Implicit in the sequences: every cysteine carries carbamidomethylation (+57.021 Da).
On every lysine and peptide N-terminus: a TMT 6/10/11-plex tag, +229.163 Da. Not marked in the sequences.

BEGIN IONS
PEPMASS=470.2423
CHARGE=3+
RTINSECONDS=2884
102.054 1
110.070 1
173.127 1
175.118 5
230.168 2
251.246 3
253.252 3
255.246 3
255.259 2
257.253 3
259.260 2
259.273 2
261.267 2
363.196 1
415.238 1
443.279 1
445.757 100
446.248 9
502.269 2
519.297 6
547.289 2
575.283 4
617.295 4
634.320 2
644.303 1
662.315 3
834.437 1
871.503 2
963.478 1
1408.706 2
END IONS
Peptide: TDESLDSTRR, secure, 99%
Modifications: only the fixed ones
Elemental formula: C53[13C]4H98N17[15N]O23
Precursor error: -7.5 ppm
Share of listed intensity explained: 21%
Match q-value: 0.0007
Source protein: Synaptosomal-associated protein (MGAL_10B074898, A0A8B6G963)
Organism: Mytilus galloprovincialis
Observed mass: 1407.705 Da
Peak assignments: 102.054 (Imm-E) | 175.118 (y(1)) | 230.168 (whole tag) | 415.238 (y(3)-NH3) | 502.269 (y(4)-NH3) | 519.297 (y(4)) | 547.289 (a(3)) | 575.283 (b(3)) | 617.295 (y(5)-NH3) | 634.320 (y(5)) | 644.303 (b(4)-H2O) | 662.315 (b(4)) | 834.437 (y(7)) | 963.478 (y(8)) | 1408.706 (parent)

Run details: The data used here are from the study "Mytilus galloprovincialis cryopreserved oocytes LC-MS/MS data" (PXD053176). The sample was obtained from Mytilus galloprovincialis. Experimental condition: material: oocytes; multiplexed conditions: seawater control, DMSO 1.5 M, ethylene glycol 1.5 M, each cryoprotectant with flash freezing or monitored slow freezing; fraction: 1. Protease for the digest: trypsin. Mass spectrometer used: LTQ Orbitrap Elite.